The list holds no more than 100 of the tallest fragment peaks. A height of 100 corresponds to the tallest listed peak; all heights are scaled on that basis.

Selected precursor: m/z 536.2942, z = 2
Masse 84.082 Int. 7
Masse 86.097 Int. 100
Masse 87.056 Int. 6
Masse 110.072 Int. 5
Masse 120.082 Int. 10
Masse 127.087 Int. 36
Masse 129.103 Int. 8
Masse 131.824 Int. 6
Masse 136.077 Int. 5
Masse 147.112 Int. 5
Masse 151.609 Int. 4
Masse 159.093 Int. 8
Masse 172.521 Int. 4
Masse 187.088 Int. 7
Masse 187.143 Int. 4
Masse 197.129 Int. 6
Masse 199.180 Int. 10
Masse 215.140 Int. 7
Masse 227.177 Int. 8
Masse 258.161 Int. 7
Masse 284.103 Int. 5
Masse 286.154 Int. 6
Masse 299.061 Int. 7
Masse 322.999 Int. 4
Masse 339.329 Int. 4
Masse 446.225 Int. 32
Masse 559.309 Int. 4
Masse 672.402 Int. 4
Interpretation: VWNLLPSDK (confident)
Mods: none
Theoretical neutral mass: 1070.5760 Da
From protein: ATP-dependent bile acid permease (SMACR_03122, A0A8S8ZWK8)
Organism: Sordaria macrospora
Neutral mass: 1070.574 Da
Order not shown by the fragments: V1-W2, P6-D8
Ion assignments:
147.11: y1 +K
446.23: y4 +PSD
559.31: y5 +L
672.40: y6 +L
286.15: b2 +VW
129.10: y1-H2O
258.16: a2
199.18: LL-CO internal
227.18: LL internal
84.08: K-NH3 immonium
86.10: L/I immonium
87.06: N immonium
159.09: W immonium

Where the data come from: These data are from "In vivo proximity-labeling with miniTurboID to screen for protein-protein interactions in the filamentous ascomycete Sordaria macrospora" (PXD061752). The sample was prepared from Sordaria macrospora. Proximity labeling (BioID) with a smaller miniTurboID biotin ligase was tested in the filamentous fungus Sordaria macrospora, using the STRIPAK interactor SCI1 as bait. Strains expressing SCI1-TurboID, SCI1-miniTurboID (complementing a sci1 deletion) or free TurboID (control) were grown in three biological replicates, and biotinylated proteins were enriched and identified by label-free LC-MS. Sample details: material: mycelium, biotin affinity-enriched proteins; medium: Biomalt maize medium. Proteins were digested with trypsin. The measurements were made on Q Exactive HF. These are deconvoluted peaks, so an ion of higher charge, the precursor included, can appear at its 1+ m/z.